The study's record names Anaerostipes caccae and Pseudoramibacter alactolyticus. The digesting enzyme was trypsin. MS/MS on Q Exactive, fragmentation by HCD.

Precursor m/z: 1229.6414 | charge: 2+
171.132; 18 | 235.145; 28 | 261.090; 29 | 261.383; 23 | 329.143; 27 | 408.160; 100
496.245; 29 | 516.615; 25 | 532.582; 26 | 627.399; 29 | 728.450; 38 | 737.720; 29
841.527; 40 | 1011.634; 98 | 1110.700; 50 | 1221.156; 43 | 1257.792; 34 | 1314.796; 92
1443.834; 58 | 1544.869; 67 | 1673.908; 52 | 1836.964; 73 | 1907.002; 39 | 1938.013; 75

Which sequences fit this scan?
MEFITYETEGFVGILTINRPK
Probability correct: 99%

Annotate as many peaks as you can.
ion	m/z
y5	627.399
y6	728.450
y7	841.527
y9	1011.634
y10	1110.700
y11	1257.792
y12	1314.796
y13	1443.834
y14	1544.869
y15	1673.908
y16	1836.964
y17	1938.013
b2	261.090
b3	408.160

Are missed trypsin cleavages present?
Missed cleavages: none.

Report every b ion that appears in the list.
b2 and b3.

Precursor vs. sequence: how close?
That is an error of +2.8 ppm, since the calculated m/z is 1229.6380.

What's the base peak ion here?
Ion b3 is the peak at m/z 408.160: the first 3 residues (MEF), charge 1+.